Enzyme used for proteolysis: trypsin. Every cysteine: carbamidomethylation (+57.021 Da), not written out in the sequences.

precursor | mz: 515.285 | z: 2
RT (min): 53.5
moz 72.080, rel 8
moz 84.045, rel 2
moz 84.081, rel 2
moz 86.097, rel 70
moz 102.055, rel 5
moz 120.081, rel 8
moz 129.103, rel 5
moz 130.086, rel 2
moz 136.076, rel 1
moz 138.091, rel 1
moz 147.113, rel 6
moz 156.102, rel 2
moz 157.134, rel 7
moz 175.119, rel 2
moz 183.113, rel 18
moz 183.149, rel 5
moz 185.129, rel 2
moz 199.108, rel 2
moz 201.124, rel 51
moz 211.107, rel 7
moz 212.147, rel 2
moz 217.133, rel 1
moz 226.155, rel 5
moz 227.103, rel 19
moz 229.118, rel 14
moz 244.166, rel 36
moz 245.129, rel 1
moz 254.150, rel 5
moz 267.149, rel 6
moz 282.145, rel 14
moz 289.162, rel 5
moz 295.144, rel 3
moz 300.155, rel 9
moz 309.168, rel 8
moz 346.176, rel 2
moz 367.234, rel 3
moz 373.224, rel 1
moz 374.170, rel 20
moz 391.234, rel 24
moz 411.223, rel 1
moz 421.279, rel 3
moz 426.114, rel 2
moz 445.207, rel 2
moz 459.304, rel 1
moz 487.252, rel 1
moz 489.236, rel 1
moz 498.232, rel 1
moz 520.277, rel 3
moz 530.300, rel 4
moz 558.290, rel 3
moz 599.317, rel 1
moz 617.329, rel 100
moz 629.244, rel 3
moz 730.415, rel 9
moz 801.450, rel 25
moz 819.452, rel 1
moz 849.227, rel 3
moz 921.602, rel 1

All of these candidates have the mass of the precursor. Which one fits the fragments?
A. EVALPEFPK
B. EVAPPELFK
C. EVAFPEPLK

EVALPEFPK (A). Tally of matched b and y ions: 10 for A, 5 for B and 5 for C.

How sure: 0.99
Peak identities:
72.080 → imm. V
84.045 → imm. E-H2O
84.081 → imm. K-NH3
86.097 → imm. L/I
102.055 → a1
120.081 → imm. F
129.103 → y1-H2O
130.086 → y1-NH3
147.113 → y1
157.134 → internal-AL-CO
185.129 → internal-AL
199.108 → internal-PE-CO
201.124 → a2
211.107 → b2-H2O
217.133 → internal-FP-CO
226.155 → y2-H2O
227.103 → internal-PE
229.118 → b2
244.166 → y2
245.129 → internal-FP
282.145 → b3-H2O
300.155 → b3
309.168 → y5++
373.224 → y3-H2O
374.170 → internal-PEF
391.234 → y3
411.223 → internal-ALPE
487.252 → internal-LPEF
520.277 → y4
599.317 → y5-H2O
617.329 → y5
730.415 → y6
801.450 → y7